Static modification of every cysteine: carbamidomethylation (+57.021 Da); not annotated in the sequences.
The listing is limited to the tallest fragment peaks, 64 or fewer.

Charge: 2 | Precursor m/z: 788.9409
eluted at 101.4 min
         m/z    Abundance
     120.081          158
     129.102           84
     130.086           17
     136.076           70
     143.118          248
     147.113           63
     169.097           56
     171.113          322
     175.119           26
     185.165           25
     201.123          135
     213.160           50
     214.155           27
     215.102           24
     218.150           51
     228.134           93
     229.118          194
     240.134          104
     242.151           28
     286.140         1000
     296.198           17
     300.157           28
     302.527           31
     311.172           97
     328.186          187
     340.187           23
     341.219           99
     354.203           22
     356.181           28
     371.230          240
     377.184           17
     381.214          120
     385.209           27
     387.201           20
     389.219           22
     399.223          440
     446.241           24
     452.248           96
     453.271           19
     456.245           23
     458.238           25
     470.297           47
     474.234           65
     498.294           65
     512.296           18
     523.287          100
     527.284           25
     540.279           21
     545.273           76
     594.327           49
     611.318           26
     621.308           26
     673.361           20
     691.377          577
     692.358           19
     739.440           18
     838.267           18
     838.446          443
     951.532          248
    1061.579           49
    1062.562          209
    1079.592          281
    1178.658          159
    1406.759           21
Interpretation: AVDLVQLFPAAAYAK
Confidence in the match: very high
Molecular formula: C75H117N17O20
Precursor mass error: +0.7 ppm
Explained intensity: 93%
Backbone bonds with an ion: 13 of 14
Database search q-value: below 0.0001
Measured neutral mass: 1575.867 Da
Labelled peaks:
ion	m/z
immonium F	120.081
y1-18	129.102
y1-17	130.086
immonium Y	136.076
a2	143.118
y1	147.113
PA internal	169.097
b2	171.113
LV-28 internal	185.165
y2-17	201.123
LV internal	213.160
QL-28 internal	214.155
VD internal	215.102
y2	218.150
VQ internal	228.134
DL internal	229.118
PAA internal	240.134
QL internal	242.151
b3	286.140
PAAA internal	311.172
VDL internal	328.186
LVQ internal	341.219
a4	371.230
AAAY internal	377.184
y3	381.214
FPAA internal	387.201
QLF internal	389.219
b4	399.223
y4	452.248
DLVQ internal	456.245
a5	470.297
PAAAY internal	474.234
b5	498.294
y5	523.287
PAAAYA internal	545.273
y6	594.327
y7	691.377
b7	739.440
y8	838.446
y9	951.532
y10-17	1062.562
y10	1079.592
y11	1178.658
y13	1406.759

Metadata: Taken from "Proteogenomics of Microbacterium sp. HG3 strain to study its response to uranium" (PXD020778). The sample was sourced from Microbacterium sp. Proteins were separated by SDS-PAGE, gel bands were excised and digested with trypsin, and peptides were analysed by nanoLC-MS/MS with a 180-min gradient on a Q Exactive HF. Recorded for this sample: strain: HG3. Proteolysis was carried out with trypsin. Instrument for these spectra: Q Exactive HF.